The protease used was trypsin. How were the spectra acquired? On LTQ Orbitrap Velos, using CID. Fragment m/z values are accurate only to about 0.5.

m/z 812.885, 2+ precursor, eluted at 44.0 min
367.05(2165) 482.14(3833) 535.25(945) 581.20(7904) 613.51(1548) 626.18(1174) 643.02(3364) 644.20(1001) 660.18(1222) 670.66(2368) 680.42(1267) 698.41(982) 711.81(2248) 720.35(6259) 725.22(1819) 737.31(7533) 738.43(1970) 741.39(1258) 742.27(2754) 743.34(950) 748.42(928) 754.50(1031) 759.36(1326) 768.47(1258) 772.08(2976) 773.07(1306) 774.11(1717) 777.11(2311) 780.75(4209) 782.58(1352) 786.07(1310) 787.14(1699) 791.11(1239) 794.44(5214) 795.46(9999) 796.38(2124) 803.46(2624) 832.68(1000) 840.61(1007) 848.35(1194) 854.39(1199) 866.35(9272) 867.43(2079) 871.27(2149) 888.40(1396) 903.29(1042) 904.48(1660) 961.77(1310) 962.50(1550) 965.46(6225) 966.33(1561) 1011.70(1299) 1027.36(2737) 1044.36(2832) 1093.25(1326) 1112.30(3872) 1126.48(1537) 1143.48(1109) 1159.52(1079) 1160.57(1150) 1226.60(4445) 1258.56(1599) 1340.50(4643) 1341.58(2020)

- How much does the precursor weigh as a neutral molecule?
  Result 1623.755 Da; calc: (m/z − 1.00728) × 2.

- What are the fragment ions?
  367.05  y3 +GYK
482.14  y4 +D
581.20  y5 +V
680.42  y6 +V
737.31  y7 +G
866.35  y8 +E
965.46  y9 +V
1112.30  y10 +M(ox)
1226.60  y11 +N
1340.50  y12 +N
720.35  y13^2 +V
660.18  b6
759.36  b7 +V
888.40  b8 +E
1044.36  b10 +GV
1143.48  b11 +V
1258.56  b12 +D
848.35  y8-H2O
742.27  b7-NH3
871.27  b8-NH3
1027.36  b10-NH3
1126.48  b11-NH3
738.43  y7 13C
743.34  b7-NH3 13C
867.43  y8 13C
966.33  y9 13C
1341.58  y12 13C

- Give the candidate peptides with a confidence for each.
  ANVNNM(ox)VEGVVDGYK
Certainty: 0.99